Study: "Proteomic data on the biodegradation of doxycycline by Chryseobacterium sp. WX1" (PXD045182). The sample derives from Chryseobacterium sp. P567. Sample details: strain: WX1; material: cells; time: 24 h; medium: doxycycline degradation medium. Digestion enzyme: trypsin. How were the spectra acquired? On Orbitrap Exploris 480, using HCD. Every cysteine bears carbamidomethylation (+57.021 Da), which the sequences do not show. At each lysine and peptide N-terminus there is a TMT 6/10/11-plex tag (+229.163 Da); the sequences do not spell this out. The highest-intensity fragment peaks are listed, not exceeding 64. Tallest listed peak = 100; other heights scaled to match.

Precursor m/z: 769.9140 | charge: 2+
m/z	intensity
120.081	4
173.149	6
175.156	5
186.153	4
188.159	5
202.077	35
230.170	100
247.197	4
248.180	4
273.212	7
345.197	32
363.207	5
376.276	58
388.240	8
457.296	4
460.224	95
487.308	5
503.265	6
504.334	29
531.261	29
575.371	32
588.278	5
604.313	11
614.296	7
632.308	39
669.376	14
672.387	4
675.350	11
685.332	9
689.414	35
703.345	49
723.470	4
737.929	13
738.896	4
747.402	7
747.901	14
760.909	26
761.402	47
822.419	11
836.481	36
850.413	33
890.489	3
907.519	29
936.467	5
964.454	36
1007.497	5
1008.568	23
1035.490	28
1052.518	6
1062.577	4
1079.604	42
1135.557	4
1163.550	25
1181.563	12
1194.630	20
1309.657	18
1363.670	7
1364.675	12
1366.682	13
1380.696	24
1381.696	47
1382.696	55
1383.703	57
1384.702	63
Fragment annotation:
  376.276 y1
  504.334 y2
  575.371 y3
  689.414 y4
  836.481 y5
  907.519 y6
  1008.568 y7
  1079.604 y8
  1194.630 y9
  345.197 b1
  460.224 b2
  531.261 b3
  632.308 b4
  703.345 b5
  850.413 b6
  964.454 b7
  1035.490 b8
  1163.550 b9
  487.308 y2-NH3
  672.387 y4-NH3
  890.489 y6-NH3
  1062.577 y8-NH3
  614.296 b4-H2O
  685.332 b5-H2O
  503.265 a3
  604.313 a4
  675.350 a5
  822.419 a6
  936.467 a7
  1007.497 a8
  1135.557 a9
  760.909 prec-H2O++
  761.402 prec-NH3++
  120.081 imm(F)
  230.170 cleaved tag
Possible sequences:
* DDATAFNAQK, probability 99%
PTMs: only the fixed ones
Precursor error: -0.5 ppm
Bonds covered: 9 of 9
Precursor neutral mass: 1537.813 Da